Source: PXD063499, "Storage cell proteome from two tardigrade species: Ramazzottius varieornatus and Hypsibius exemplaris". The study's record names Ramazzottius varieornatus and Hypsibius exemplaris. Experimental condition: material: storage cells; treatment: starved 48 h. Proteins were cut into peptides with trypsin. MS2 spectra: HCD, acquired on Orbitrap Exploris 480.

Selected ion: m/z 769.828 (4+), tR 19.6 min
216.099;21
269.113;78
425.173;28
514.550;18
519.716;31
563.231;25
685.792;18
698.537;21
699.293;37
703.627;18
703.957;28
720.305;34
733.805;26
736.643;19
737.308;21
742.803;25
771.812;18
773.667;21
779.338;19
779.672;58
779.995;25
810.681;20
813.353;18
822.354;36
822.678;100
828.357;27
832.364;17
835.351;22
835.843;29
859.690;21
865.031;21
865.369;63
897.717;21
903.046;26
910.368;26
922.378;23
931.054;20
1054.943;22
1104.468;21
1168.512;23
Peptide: ASEHSSSSHQSSGQSGQSSQHVQEQNTSY (confidence 0.99)
Modifications: none
Elemental formula: C120H182N42O54
Bond coverage: 16 of 28
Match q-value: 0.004
Protein's organism: Ramazzottius varieornatus
Neutral mass: 3075.283 Da
Peptide ends: one end was not made by the enzyme
Residues the ladder does not order: A1-H4, S5-H9, S12-Q14, Q20-H21, S28-Y29
Fragment assignments:
int(QS) 216.099
y2 269.113
b4 425.173
b16³⁺ 514.550
b10²⁺ 519.716
b11²⁺ 563.231
b14²⁺ 699.293
b21³⁺ 703.627
b21³⁺ M+1 703.957
b15-H2O²⁺ 733.805
b22³⁺ 736.643
b15²⁺ 742.803
b23³⁺ 779.338
b24³⁺ 822.354
b17²⁺ 835.351
b25³⁺ 865.031
b25³⁺ M+1 865.369
b26³⁺ 903.046
b9 910.368
b19²⁺ 922.378
b21²⁺ 1054.943
b22²⁺ 1104.468
b23²⁺ 1168.512